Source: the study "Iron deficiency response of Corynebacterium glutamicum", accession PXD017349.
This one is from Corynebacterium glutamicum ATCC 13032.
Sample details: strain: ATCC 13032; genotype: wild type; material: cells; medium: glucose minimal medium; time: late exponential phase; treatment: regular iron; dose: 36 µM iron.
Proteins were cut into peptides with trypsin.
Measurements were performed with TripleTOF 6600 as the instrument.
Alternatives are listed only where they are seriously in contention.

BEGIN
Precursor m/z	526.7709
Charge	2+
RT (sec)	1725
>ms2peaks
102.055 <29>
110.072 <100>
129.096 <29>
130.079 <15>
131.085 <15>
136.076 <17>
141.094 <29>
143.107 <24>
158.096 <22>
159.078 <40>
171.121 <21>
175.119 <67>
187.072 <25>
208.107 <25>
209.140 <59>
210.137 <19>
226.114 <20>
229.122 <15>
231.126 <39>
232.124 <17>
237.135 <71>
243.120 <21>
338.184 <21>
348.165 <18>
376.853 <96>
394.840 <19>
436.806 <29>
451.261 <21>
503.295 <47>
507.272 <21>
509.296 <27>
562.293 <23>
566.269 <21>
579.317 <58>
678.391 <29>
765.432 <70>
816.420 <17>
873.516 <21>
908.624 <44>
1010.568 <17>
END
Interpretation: TGESVQLYR
Chance of being right: 99%
Modified residues: none
Precursor error: -2.4 ppm
Backbone bonds with an ion: 7 of 8
Protein: Transcriptional regulator (Cgl1314, Q8NQV8)
Location: 102-110
Species: Corynebacterium glutamicum
Measured neutral mass: 1051.527 Da
Order not shown by the fragments: T1-G2
Interpreted peaks: 102.055 [imm E], 136.076 [imm Y], 159.078 [b2+], 175.119 [y1+], 338.184 [y2+], 451.261 [y3+], 562.293 [y4-NH3+], 579.317 [y4+], 678.391 [y5+], 765.432 [y6+]